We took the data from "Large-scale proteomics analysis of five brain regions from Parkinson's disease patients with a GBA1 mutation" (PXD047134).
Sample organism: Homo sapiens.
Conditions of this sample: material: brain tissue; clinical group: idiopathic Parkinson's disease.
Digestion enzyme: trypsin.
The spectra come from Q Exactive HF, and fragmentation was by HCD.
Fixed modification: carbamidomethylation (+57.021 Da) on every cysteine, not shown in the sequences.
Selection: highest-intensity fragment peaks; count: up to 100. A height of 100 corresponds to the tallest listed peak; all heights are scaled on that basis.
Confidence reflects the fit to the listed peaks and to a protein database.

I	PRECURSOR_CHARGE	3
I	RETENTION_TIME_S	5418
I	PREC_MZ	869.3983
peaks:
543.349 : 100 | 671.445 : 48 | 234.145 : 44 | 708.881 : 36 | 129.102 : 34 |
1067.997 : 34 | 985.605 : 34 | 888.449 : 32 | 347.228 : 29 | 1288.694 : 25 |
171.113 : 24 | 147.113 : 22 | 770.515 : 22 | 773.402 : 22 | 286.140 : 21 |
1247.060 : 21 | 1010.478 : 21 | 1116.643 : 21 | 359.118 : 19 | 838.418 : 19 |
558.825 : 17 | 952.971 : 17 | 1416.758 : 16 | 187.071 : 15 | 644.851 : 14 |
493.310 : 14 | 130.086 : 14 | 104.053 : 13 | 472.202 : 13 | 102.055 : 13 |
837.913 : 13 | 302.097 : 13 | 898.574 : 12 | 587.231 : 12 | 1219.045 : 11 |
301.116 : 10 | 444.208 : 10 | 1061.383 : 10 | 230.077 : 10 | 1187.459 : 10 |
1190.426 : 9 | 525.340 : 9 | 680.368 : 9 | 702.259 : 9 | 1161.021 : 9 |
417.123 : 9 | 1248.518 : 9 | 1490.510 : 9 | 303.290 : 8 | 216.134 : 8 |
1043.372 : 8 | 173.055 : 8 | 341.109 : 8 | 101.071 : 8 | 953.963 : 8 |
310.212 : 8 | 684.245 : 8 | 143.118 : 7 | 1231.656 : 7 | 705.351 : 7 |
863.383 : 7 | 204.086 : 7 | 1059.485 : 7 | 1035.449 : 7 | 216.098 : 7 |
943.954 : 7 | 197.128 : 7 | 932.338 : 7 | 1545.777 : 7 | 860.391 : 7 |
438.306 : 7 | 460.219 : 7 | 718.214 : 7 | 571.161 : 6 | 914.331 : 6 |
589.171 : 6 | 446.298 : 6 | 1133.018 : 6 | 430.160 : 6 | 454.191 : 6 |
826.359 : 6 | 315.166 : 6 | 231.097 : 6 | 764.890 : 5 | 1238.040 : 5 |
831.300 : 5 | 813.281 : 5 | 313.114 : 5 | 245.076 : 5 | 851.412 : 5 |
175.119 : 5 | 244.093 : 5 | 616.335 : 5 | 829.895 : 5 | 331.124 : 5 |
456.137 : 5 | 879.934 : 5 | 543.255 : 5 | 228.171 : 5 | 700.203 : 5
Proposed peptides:
  IGDGEDDETEEGAGDMSQVKPVLSK, 99%
Formula: C106H172N28O46S
Precursor error: +1.1 ppm
Share of listed intensity explained: 86%
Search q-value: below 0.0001
From protein: C-Jun-amino-terminal kinase-interacting protein 3 (MAPK8IP3, Q9UPT6)
Location: 1296-1320
Taxon: Homo sapiens
Measured neutral mass: 2605.173 Da
Identified fragments:
  101.071 imm(Q)
  102.055 imm(E)
  104.053 imm(M)
  129.102 y1-H2O+
  130.086 y1-NH3+
  143.118 a2+
  147.113 y1+
  171.113 b2+
  173.055 int. GD
  187.071 int. GE
  197.128 int. PV
  216.098 int. SQ
  216.134 y2-H2O+
  228.171 int. VK
  230.077 int. GDG
  231.097 int. ET
  234.145 y2+
  244.093 int. AGD
  245.076 int. ED
  286.140 b3+
  301.116 int. GAGD
  302.097 int. DGE
  310.212 int. PVL
  315.166 int. SQV
  347.228 y3+
  359.118 int. GDGE
  417.123 int. DGED
  438.306 int. KPVL
  444.208 a5+
  446.298 y4+
  454.191 b5-H2O+
  472.202 b5+
  493.310 y9++
  525.340 y5-H2O+
  543.349 y5+
  558.825 y10++
  587.231 b6+
  616.335 y11++
  644.851 y12++
  671.445 y6+
  680.368 y13++
  684.245 b7-H2O+
  702.259 b7+
  708.881 y14++
  764.890 y15-NH3++
  770.515 y7+
  773.402 y15++
  813.281 b8-H2O+
  831.300 b8+
  837.913 y16++
  838.418 y16++ 13C
  863.383 p-H2O+++
  879.934 y17-NH3++
  888.449 y17++
  898.574 y8+
  914.331 b9-H2O+
  932.338 b9+
  943.954 y18-H2O++
  952.971 y18++
  985.605 y9+
  1010.478 y19++
  1043.372 b10-H2O+
  1059.485 y20-NH3++
  1061.383 b10+
  1067.997 y20++
  1116.643 y10+
  1161.021 y22++
  1190.426 b11+
  1231.656 y11+
  1238.040 y24-H2O++
  1247.060 y24++
  1288.694 y12+
  1416.758 y14+
  1545.777 y15+